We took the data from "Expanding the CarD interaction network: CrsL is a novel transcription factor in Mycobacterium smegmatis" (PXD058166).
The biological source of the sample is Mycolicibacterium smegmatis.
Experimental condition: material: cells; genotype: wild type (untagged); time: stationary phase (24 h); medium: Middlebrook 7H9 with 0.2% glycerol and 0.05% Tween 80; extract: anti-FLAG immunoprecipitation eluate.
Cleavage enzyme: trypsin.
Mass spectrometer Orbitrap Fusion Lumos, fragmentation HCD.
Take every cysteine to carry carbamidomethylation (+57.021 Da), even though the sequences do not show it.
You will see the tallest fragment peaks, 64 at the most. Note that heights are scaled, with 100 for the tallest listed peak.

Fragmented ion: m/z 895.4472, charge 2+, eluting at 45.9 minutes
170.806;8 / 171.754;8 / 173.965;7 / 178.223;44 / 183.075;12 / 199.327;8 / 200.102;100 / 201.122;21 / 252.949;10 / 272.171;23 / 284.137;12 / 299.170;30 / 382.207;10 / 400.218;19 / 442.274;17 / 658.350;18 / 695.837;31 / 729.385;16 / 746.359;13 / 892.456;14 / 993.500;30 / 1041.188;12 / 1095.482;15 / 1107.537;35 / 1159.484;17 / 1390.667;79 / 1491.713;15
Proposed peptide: AQVTPWNTYASEGLPR - firm
Calculated mass: 1788.8795 Da | Explained intensity: 79% | Bonds covered: 10 of 15 | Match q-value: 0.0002 | Taxon: Mycolicibacterium smegmatis | Residues whose order the peaks leave open: A1-Q2, P5-W6, S11-E12, G13-L14, P15-R16
Ion assignments: 183.075 (b2-NH3) | 200.102 (b2) | 201.122 (int VT) | 272.171 (y2) | 284.137 (int PW) | 299.170 (b3) | 382.207 (b4-H2O) | 400.218 (b4) | 442.274 (y4) | 658.350 (y6) | 695.837 (y12++) | 729.385 (y7) | 746.359 (y13++) | 892.456 (y8) | 993.500 (y9) | 1107.537 (y10) | 1390.667 (y12) | 1491.713 (y13)